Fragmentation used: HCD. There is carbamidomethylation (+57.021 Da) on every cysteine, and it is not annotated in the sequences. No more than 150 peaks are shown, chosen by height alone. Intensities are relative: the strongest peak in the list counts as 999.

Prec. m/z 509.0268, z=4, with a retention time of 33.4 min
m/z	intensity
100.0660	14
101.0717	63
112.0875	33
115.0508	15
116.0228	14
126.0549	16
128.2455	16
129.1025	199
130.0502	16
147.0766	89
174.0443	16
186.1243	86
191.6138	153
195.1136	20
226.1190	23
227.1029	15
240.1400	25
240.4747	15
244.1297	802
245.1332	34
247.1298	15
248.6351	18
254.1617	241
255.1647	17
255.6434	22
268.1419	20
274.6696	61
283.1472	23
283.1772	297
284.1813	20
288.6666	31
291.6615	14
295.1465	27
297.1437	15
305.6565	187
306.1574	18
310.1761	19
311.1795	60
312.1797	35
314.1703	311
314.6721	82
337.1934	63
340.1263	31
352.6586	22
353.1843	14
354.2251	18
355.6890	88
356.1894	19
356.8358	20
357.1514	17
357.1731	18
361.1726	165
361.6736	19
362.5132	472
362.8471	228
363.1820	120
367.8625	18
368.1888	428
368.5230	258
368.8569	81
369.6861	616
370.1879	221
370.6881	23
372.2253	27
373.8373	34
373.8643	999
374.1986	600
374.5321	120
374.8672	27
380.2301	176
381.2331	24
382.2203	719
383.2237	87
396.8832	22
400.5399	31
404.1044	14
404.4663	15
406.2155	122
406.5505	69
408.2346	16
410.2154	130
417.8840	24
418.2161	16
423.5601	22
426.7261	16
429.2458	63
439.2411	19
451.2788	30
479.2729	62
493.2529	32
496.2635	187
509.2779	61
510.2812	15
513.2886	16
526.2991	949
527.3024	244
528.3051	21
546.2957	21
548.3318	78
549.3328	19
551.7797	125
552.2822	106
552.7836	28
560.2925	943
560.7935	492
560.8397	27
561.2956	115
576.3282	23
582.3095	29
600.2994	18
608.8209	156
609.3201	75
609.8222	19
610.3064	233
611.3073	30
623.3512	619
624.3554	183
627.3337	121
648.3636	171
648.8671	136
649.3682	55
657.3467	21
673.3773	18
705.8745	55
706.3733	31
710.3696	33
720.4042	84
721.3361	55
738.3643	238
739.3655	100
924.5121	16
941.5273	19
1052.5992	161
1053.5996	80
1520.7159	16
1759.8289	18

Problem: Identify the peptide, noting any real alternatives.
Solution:
1. RPQGGNQPQRPPPPPGKPQ (99%)

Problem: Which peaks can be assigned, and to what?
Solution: b10+++ = 373.86, y5 = 526.30, b10++ = 560.29, y2 = 244.13, b3 = 382.22, y6 = 623.35, b7++ = 369.69, b10+++ 13C = 374.20, b10++ 13C = 560.79, internal PGK = 283.18, y5 13C = 527.30, b2 = 254.16, b7 = 738.36, b6 = 610.31, b7++ 13C = 370.19, b5 = 496.26, b6++ = 305.66, y6 13C = 624.36, internal PPGK = 380.23, y12++ = 648.36, b7-NH3++ = 361.17, b11++ = 608.82, b3++ = 191.61, y12++ 13C = 648.87, b10-NH3++ = 551.78, b11+++ = 406.22, b10+++ 13C2 = 374.53, b10++ 13C2 = 561.30, b10-NH3++ 13C = 552.28, b7 13C = 739.37, y1 = 147.08, b3 13C = 383.22, internal GK = 186.12, y7 = 720.40, b11++ 13C = 609.32, b11+++ 13C = 406.55, y4 = 429.25, immonium Q = 101.07, internal PQRP = 479.27, b13++ = 705.87, b7-NH3 = 721.34, y12++ 13C2 = 649.37, y2 13C = 245.13, a7 = 710.37, immonium R-NH3 = 112.09, b13++ 13C = 706.37, b6 13C = 611.31, a6 = 582.31, b10-NH3++ 13C2 = 552.78, y3 = 372.23, b10+++ 13C3 = 374.87, internal PPGK 13C = 381.23, b7++ 13C2 = 370.69, internal PQRPP = 576.33, y2-H2O = 226.12, y5 13C2 = 528.31, b12++ = 657.35, internal PGK 13C = 284.18, internal PP = 195.11, b4 = 439.24, b11++ 13C2 = 609.82, b7-NH3++ 13C = 361.67, b5++ = 248.64, b6++ 13C = 306.16, internal PQRPPP = 673.38, a3 = 354.23, internal QGGN = 357.15, b2 13C = 255.16, y1-NH3 = 130.05, y2-NH3 = 227.10, internal QPQR = 510.28, internal GG = 115.05, b6-NH3++ = 297.14

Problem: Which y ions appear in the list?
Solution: y1, y2, y3, y4, y5, y6, y7 and y12.

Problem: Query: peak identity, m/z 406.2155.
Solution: At m/z 406.2155 the ion is b11+++, which denotes the first 11 residues (RPQGGNQPQRP), charge 3+.

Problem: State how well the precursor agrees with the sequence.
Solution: The m/z should be 509.0251 in theory, so the error is +3.2 ppm.